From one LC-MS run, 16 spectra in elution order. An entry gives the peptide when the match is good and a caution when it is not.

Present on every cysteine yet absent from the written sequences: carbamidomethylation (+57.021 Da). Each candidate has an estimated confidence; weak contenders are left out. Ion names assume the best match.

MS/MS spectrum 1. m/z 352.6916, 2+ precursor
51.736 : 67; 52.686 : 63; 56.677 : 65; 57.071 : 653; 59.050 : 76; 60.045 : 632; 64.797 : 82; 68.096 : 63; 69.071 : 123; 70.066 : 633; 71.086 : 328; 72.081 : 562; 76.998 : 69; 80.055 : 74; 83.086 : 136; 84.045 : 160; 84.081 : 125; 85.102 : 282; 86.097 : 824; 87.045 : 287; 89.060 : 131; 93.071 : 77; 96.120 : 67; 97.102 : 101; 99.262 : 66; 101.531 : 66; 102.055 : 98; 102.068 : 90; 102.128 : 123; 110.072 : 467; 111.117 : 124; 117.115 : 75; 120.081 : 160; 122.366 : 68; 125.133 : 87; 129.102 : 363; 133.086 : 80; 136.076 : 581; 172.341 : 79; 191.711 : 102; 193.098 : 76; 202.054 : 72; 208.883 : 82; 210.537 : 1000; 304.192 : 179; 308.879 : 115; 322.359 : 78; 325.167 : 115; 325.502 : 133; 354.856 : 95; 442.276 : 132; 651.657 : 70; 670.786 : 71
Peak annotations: nothing assigned
Peptide call: no reliable match

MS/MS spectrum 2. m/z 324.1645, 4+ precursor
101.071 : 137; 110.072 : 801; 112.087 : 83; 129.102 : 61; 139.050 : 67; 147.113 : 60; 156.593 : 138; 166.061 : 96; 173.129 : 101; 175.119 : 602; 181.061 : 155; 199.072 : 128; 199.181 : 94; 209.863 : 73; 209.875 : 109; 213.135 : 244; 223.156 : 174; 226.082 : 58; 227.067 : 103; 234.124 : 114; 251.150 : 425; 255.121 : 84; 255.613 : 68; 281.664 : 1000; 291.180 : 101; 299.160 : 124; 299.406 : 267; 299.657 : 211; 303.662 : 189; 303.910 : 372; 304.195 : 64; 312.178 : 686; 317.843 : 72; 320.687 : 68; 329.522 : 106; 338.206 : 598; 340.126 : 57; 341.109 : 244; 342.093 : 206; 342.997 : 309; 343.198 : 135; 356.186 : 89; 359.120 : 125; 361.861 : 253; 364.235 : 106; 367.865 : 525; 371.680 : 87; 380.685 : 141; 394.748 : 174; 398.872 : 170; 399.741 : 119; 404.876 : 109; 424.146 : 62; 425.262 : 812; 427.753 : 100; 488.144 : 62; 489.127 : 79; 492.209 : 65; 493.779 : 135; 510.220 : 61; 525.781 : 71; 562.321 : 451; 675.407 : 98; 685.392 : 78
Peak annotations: nothing assigned
Peptide call: unassigned

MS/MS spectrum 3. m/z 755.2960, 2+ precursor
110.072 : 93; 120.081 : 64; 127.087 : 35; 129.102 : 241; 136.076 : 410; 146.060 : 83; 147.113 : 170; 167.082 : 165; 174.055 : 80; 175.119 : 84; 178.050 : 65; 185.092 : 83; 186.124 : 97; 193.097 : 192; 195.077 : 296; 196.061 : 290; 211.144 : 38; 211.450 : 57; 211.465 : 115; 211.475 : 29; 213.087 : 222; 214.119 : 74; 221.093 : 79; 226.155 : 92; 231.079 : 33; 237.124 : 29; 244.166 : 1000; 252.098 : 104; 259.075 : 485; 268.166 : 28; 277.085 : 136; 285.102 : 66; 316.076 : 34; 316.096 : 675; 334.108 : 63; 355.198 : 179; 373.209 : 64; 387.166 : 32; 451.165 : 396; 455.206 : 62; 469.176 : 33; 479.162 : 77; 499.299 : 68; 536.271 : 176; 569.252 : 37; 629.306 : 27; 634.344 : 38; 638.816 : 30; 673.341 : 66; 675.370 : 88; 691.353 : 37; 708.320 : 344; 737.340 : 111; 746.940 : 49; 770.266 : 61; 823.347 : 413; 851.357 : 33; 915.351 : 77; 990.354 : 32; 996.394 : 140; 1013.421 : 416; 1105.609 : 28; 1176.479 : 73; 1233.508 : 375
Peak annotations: nothing assigned
Peptide call: no peptide assigned

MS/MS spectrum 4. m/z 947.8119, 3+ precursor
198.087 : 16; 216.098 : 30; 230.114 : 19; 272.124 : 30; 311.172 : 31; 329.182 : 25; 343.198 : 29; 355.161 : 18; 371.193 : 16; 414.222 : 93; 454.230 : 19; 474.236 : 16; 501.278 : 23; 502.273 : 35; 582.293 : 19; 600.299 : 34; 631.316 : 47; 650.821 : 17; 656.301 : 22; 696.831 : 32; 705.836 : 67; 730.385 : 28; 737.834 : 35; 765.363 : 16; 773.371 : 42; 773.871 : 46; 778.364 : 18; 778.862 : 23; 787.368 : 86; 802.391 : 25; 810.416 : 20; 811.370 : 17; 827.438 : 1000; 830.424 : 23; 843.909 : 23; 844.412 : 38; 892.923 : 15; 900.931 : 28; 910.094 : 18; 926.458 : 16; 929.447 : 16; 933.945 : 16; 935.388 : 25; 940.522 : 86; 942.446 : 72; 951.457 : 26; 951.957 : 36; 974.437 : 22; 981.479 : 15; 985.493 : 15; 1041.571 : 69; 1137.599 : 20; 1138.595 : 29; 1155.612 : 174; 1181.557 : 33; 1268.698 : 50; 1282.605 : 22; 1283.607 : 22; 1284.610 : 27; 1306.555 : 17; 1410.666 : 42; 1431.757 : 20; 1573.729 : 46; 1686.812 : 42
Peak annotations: nothing assigned
Peptide call: unassigned

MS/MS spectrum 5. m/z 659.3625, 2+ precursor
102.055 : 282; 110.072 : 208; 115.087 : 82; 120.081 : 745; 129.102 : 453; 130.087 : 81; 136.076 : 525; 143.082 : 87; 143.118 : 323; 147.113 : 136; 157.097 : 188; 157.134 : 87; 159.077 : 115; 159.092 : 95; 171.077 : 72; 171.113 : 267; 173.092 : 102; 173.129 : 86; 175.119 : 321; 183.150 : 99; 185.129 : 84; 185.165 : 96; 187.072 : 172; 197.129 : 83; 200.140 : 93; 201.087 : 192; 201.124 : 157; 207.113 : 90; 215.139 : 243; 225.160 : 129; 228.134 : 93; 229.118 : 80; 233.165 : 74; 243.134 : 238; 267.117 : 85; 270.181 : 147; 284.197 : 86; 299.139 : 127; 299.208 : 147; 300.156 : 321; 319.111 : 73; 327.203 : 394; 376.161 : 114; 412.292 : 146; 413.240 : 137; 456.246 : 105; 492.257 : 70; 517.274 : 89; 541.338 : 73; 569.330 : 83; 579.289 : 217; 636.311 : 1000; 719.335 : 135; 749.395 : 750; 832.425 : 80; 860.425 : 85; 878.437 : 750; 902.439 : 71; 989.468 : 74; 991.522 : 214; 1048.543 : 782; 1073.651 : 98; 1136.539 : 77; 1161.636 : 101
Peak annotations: 147.113: y1 +K | 171.113: b2 +AV | 284.197: b3 +L | 413.240: b4 +E | 129.102: y1-18 | 130.087: y1-17 | 200.140: y2-18 | 201.124: y2-17 | 143.118: a2 | 102.055: immonium E
Peptide call: AVLERM(+15.99)GVDLAK, probability 0.60; alternatively something else, probability 0.40

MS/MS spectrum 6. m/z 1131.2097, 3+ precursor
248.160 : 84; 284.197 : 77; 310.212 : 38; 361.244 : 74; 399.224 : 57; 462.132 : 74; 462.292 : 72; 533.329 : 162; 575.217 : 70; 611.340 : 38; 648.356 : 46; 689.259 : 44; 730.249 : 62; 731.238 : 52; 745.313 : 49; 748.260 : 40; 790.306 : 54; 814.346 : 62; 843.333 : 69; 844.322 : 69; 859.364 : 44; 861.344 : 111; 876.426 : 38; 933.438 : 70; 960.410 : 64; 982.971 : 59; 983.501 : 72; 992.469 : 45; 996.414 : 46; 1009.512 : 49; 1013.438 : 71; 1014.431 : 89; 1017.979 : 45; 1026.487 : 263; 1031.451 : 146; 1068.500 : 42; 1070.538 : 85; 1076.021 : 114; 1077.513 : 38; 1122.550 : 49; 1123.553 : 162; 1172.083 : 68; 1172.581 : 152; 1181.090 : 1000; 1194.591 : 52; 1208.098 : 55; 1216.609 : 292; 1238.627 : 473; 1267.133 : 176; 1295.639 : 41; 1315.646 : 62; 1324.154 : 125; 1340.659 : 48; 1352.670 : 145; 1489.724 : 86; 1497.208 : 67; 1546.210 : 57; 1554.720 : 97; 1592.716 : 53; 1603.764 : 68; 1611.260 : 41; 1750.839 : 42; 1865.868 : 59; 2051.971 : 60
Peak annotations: nothing assigned
Peptide call: no confident match

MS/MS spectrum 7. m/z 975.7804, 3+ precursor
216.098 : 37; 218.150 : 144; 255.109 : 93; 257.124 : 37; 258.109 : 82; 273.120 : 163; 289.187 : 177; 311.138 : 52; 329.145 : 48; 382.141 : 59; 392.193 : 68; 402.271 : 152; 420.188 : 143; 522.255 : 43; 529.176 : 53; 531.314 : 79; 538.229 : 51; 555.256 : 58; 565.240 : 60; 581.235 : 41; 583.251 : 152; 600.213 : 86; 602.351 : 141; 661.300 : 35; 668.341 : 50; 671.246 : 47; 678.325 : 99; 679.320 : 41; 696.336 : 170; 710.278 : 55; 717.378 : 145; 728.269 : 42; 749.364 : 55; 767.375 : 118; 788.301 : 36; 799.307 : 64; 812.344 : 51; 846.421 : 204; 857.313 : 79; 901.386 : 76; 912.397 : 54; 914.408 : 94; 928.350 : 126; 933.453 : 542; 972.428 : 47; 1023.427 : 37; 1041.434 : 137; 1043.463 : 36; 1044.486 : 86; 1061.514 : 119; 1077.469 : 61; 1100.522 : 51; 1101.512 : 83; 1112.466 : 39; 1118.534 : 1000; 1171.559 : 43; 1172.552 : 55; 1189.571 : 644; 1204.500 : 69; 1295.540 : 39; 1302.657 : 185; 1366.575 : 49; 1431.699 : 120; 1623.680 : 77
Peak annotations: nothing assigned
Peptide call: unidentified

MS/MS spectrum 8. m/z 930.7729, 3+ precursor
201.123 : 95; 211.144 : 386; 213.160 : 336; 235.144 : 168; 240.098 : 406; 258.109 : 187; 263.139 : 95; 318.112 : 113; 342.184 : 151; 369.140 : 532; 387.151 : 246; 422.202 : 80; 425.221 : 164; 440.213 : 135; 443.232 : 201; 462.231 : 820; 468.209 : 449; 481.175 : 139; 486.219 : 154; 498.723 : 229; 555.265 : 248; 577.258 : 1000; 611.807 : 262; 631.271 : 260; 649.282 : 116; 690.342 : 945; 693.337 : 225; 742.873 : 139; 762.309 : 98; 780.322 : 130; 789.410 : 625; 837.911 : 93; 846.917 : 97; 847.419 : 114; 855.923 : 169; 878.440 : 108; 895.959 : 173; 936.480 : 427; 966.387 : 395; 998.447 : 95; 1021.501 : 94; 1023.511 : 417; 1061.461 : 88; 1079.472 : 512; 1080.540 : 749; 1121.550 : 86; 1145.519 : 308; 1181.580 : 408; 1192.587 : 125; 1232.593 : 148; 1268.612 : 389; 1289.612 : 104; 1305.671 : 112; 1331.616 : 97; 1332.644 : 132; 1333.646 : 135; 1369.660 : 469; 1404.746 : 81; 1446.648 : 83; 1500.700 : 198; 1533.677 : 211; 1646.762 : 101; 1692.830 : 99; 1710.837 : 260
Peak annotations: nothing assigned
Peptide call: none found

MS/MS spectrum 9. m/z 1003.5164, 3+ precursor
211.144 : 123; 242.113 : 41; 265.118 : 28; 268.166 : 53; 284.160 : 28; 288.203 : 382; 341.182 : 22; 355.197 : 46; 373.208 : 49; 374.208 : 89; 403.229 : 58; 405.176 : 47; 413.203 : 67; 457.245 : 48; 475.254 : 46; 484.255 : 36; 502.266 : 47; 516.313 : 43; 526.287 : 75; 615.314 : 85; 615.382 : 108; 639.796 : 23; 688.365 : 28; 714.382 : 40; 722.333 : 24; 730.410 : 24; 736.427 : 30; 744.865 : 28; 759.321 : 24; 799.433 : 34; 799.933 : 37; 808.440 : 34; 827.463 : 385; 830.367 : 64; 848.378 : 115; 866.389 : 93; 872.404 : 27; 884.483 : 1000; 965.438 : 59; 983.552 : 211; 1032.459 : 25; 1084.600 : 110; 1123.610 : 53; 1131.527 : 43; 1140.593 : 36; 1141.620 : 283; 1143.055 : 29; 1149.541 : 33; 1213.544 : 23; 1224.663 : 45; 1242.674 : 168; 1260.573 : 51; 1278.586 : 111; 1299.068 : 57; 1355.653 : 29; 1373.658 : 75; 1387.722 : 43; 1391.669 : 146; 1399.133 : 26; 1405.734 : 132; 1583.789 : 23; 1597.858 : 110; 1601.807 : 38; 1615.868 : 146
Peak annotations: nothing assigned
Peptide call: unassigned

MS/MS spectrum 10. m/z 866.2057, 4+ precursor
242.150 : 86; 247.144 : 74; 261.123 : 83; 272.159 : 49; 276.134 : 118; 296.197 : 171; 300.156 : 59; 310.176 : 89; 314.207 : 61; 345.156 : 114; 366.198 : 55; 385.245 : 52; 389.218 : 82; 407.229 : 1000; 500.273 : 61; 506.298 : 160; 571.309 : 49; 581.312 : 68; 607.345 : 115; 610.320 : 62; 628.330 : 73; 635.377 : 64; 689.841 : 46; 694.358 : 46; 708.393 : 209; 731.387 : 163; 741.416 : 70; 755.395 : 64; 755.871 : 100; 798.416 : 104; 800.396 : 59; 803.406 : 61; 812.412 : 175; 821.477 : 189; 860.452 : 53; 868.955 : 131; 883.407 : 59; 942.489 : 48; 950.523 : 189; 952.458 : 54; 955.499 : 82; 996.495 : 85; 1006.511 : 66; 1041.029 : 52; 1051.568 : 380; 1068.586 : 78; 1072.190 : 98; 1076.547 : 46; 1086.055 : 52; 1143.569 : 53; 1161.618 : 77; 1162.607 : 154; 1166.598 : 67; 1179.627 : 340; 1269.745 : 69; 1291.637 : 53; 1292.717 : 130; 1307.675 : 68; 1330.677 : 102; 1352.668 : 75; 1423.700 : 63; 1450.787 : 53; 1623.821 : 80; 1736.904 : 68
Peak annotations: nothing assigned
Peptide call: none found

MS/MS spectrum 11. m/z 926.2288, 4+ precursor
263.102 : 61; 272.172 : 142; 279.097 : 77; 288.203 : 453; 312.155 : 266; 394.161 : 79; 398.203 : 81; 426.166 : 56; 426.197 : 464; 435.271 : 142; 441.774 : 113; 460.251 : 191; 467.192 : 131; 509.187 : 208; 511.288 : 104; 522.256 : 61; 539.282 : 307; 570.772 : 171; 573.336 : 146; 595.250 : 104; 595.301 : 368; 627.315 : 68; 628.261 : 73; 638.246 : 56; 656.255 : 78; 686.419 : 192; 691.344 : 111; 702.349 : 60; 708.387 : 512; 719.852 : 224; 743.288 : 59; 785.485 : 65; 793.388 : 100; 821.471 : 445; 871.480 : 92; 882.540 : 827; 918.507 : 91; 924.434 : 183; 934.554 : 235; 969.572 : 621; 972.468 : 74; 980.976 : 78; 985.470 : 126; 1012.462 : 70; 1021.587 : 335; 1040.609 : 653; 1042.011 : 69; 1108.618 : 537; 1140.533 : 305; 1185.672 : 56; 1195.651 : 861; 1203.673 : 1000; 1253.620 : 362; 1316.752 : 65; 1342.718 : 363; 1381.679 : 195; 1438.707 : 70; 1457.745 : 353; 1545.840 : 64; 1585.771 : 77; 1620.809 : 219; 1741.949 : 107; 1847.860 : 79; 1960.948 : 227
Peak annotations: 288.203: y2 +LR | 460.251: y4 +GD | 573.336: y5 +L | 686.419: y6 +L | 785.485: y7 +V | 882.540: y8 +P | 441.774: y8^2+ | 969.572: y9 +S | 1040.609: y10 +A | 1203.673: y11 +Y | 1316.752: y12 +I | 1741.949: y16 | 871.480: y16^2+ | 1140.533: b10 | 570.772: b10^2+ | 1253.620: b11 +I | 627.315: b11^2+ | 1381.679: b12 +Q | 691.344: b12^2+ | 1438.707: b13 +G | 719.852: b13^2+ | 1585.771: b14 +F | 793.388: b14^2+ | 1847.860: b16 +FD | 924.434: b16^2+ | 1960.948: b17 +I | 980.976: b17^2+ | 1185.672: y11-18 | 972.468: b17-17^2+ | 263.102: int(FD) | 312.155: int(PVD) | 426.197: int(PVDN) | 467.192: int(GFFD) | 539.282: int(PVDNI) | 702.349: int(PVDNIY)
Peptide call: VLTM(+15.99)DLHADQIQGFFDIPVDNIYASPVLLGDLR, probability 0.99
Mods: oxidation on M4
Formula: C168H261N41O51S
Taxon: Cupriavidus necator
Likely interfering peptide: TEYDFSSSLILCFLR (2+), giving 394.161: b3 | 435.271: y3 | 509.187: b4 | 595.301: y4 | 656.255: b5 | 708.387: y5 | 743.288: b6 | 821.471: y6 | 934.554: y7 | 1021.587: y8 | 1108.618: y9 | 1195.651: y10 | 1342.718: y11 | 1457.745: y12 | 1620.809: y13

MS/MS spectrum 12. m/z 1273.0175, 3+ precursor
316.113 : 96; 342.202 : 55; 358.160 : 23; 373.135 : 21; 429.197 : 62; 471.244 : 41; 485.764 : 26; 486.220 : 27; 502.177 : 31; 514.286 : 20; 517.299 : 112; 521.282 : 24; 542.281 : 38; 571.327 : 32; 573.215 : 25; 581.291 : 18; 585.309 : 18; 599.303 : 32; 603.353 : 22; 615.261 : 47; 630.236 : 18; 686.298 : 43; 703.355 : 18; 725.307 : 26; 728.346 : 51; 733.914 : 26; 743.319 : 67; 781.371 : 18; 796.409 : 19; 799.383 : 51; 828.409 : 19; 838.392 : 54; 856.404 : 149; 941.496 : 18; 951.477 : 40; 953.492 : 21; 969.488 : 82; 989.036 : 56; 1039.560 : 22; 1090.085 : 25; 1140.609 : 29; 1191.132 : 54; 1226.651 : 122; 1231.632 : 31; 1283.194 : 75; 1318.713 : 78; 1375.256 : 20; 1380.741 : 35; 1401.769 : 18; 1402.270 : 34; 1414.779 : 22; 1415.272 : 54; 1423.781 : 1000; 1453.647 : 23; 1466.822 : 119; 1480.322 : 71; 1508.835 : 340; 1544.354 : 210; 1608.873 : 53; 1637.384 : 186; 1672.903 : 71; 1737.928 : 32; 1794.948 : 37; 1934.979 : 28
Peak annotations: nothing assigned
Peptide call: unidentified

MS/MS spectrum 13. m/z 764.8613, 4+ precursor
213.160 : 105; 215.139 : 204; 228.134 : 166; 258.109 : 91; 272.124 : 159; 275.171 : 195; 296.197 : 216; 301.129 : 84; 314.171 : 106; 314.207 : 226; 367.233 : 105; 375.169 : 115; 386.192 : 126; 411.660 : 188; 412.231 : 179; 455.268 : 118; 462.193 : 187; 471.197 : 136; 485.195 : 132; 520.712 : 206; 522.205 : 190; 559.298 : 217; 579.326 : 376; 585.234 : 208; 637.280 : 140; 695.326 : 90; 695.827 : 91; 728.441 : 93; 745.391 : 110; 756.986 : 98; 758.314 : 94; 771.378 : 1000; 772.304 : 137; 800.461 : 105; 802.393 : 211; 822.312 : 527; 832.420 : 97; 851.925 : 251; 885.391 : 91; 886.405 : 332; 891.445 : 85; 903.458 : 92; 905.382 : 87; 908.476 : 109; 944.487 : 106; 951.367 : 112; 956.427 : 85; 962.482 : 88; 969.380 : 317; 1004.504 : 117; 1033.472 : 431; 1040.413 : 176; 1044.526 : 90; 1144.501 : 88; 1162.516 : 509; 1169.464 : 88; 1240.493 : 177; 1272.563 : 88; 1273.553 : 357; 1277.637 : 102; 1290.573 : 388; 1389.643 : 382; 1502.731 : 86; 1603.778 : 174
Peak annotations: nothing assigned
Peptide call: none found

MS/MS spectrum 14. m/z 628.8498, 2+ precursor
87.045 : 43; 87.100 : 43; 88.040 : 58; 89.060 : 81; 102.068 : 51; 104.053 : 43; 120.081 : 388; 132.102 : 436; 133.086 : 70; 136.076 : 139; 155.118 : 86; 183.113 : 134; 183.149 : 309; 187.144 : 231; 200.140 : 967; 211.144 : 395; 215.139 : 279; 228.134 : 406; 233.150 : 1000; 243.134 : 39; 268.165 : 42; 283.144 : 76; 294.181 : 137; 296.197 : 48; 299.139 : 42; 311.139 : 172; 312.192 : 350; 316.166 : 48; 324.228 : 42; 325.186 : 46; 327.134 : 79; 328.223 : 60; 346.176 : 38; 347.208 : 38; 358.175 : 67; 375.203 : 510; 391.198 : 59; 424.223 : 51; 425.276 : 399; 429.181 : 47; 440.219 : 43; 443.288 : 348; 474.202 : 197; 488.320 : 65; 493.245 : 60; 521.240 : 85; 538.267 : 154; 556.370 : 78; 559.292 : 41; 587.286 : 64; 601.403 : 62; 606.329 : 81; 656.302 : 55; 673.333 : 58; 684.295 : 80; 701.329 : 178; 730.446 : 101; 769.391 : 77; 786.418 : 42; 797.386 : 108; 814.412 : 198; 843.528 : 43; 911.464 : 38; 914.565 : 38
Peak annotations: nothing assigned
Peptide call: unidentified

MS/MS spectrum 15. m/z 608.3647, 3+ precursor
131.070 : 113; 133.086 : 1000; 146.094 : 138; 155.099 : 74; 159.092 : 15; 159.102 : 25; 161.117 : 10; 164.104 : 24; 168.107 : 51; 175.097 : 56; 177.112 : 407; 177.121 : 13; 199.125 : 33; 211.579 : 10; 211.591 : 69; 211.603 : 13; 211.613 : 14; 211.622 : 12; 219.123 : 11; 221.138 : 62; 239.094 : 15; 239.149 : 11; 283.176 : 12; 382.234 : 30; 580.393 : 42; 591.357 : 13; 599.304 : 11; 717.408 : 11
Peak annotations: nothing assigned
Peptide call: none found

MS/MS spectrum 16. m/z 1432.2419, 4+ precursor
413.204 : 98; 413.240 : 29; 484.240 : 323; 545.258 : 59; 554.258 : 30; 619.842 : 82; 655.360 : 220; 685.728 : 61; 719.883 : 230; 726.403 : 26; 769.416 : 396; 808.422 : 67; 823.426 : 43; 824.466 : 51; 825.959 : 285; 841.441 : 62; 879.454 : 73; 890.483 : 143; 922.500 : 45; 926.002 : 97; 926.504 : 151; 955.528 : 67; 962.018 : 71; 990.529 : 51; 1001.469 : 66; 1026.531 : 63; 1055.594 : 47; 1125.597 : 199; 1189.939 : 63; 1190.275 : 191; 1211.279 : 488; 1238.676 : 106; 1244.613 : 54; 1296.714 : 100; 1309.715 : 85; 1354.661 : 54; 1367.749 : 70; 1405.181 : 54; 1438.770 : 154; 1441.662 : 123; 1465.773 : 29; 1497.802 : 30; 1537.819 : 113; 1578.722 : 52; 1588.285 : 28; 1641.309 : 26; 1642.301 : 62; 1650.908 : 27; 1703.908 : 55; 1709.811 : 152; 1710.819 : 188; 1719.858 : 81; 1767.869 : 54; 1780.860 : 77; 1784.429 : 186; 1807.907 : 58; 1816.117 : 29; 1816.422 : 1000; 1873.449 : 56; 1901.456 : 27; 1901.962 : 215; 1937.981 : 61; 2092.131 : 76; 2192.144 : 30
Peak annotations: nothing assigned
Peptide call: no peptide assigned

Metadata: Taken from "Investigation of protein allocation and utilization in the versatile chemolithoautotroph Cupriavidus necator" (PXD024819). Organism of origin: Cupriavidus necator H16. The study asks how the chemolithoautotroph Cupriavidus necator H16 allocates its proteome across growth conditions. Cells were grown in chemostats limited by fructose, formate, succinate or ammonium, with the dilution (growth) rate raised stepwise from 0.05 to 0.25 per hour. Steady-state proteomes were quantified label-free and used to constrain a resource balance analysis model. Experimental condition: strain: H16 (DSM 428); genome: GCA_000009285.2; material: whole cells; setting: chemostat steady state; medium: minimal medium, ammonium limitation (fructose carbon source); dilution rate: 0.25 per hour. The proteins had been digested by trypsin. These are HCD spectra acquired on Q Exactive HF.